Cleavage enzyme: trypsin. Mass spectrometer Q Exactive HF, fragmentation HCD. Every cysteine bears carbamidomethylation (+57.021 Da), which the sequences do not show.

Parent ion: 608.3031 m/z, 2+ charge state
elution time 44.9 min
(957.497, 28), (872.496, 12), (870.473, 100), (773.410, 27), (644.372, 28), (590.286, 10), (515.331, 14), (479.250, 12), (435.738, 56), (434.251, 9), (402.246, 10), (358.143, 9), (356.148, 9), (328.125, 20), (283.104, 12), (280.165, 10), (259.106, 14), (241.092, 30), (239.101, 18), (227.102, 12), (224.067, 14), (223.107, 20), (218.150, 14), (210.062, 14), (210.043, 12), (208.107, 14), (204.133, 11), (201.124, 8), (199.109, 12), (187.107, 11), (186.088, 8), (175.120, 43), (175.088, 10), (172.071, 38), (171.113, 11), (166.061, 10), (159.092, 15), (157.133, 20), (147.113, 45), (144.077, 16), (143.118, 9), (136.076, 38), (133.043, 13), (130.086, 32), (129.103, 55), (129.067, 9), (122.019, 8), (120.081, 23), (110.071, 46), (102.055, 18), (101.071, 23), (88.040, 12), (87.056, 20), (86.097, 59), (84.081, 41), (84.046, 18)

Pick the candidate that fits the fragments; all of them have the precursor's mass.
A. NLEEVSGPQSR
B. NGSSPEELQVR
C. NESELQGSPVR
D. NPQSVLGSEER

Option B. Matched ions (b and y): 1 for A, 11 for B, 1 for C and 1 for D.

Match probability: 99%
Ions assigned: imm. E-H2O = 84.046 | imm. L/I = 86.097 | a1 = 87.056 | imm. Q = 101.071 | imm. E = 102.055 | a2 = 144.077 | b2 = 172.071 | y1 = 175.120 | internal PE-CO = 199.109 | internal PE = 227.102 | b3-H2O = 241.092 | b3 = 259.106 | b4-H2O = 328.125 | y3 = 402.246 | y7(2+) = 435.738 | y8(2+) = 479.250 | y4 = 515.331 | y5 = 644.372 | y6 = 773.410 | y7 = 870.473 | y8 = 957.497